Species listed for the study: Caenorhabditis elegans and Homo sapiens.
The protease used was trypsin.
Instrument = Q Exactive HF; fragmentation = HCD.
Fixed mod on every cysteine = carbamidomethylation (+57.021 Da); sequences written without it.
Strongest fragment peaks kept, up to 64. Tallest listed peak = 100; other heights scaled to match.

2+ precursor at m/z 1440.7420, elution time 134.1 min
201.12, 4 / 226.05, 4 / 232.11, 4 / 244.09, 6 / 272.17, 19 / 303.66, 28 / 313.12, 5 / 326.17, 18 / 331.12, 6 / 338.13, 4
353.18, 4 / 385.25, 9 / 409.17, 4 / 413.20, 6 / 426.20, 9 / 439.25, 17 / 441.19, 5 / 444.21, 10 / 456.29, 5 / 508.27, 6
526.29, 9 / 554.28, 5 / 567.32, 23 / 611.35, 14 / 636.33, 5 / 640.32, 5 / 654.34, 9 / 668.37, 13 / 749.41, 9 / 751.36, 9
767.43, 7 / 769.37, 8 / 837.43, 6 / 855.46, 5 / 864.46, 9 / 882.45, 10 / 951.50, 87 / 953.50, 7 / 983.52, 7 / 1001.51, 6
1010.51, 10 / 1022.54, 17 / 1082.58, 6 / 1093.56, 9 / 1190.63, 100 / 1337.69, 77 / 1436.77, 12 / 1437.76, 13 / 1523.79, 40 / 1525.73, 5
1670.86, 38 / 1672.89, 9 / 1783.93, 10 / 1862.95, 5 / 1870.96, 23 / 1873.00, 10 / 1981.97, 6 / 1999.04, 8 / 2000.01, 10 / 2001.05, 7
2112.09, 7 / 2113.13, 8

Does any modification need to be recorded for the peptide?
No, there is none to report.

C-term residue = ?
The residue is arginine (R).

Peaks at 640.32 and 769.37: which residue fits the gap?
Here the gap is 129.05, a match for glutamate (E) with its residue mass of 129.04.

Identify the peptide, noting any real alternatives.
DGALSPVELQSLFSVFPAAPWGPELPR 98%

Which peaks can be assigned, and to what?
272.17 = y2, 385.25 = y3, 611.35 = y5, 668.37 = y6, 951.50 = y8, 1022.54 = y9, 1093.56 = y10, 1190.63 = y11, 1337.69 = y12, 1436.77 = y13, 1523.79 = y14, 1670.86 = y15, 1783.93 = y16, 1870.96 = y17, 1999.04 = y18, 2112.09 = y19, 244.09 = b3, 444.21 = b5, 640.32 = b7, 769.37 = b8, 882.45 = b9, 1010.51 = b10, 837.43 = y7-NH3, 426.20 = b5-H2O, 751.36 = b8-H2O, 864.46 = b9-H2O, 201.12 = internal LS, 326.17 = internal PVE, 413.20 = internal SPVE, 439.25 = internal PVEL, 654.34 = internal PVELQS, 1437.76 = y13 13C

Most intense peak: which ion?
At m/z 1190.63: y11, corresponding to the last 11 residues (PAAPWGPELPR), charge 1+.

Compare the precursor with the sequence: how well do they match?
Compared with the calculated m/z (1440.7502), the error amounts to -5.7 ppm.

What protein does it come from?
Mitochondrial Rho GTPase 2 (RHOT2, Q8IXI1, Homo sapiens), residues 321 to 347.